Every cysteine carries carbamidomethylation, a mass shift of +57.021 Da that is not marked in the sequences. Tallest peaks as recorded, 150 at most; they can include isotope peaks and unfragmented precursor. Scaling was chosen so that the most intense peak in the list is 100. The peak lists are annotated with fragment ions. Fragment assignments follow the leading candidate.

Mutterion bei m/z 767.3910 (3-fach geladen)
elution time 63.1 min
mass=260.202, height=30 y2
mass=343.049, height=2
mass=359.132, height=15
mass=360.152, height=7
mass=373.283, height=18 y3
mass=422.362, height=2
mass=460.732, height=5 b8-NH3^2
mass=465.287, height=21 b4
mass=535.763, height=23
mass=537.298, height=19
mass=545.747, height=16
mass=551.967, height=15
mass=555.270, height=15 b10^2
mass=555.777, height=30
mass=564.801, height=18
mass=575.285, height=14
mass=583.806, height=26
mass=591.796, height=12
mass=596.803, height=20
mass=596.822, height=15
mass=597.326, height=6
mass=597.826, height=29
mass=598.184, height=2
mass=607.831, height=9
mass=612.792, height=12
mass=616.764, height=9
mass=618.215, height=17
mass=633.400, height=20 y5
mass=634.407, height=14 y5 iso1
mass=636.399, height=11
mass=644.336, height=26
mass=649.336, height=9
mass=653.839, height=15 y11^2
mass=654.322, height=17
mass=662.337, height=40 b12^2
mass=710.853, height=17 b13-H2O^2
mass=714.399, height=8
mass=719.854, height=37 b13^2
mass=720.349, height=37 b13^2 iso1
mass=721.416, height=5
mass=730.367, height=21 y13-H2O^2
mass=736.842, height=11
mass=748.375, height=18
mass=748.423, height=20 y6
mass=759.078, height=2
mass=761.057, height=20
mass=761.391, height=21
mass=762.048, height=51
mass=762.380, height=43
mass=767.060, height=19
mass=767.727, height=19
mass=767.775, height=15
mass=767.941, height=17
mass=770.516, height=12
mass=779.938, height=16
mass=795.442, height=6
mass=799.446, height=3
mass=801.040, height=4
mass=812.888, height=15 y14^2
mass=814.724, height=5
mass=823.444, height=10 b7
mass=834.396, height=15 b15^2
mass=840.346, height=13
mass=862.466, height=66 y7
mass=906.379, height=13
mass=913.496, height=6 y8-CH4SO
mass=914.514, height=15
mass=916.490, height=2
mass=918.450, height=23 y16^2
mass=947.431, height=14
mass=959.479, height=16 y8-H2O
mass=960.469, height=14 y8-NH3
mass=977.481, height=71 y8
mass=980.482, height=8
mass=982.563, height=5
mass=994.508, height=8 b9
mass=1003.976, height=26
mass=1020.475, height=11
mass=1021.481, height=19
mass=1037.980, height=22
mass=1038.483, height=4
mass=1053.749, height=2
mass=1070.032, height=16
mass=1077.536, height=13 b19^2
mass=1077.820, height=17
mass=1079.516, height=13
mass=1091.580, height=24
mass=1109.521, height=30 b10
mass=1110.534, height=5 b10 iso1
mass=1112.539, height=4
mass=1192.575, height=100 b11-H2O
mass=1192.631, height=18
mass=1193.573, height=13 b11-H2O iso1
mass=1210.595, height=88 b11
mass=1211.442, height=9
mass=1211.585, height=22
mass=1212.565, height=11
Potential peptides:
1) IITHPNFNGN(+0.98)TLDNDIM(+15.99)LIK: moderate, 80%
2) IITHPNFN(+0.98)GNTLDNDIM(+15.99)LIK: very weak, 20%
The doubt is over which residue is modified.
Species: Sus scrofa

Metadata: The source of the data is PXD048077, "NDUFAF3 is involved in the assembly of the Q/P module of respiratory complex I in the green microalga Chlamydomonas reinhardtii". Taxonomy: Chlamydomonas reinhardtii. Sample details: material: purified mitochondria; extract: immunoprecipitation eluate. Digestion: trypsin. Which instrument? Q Exactive.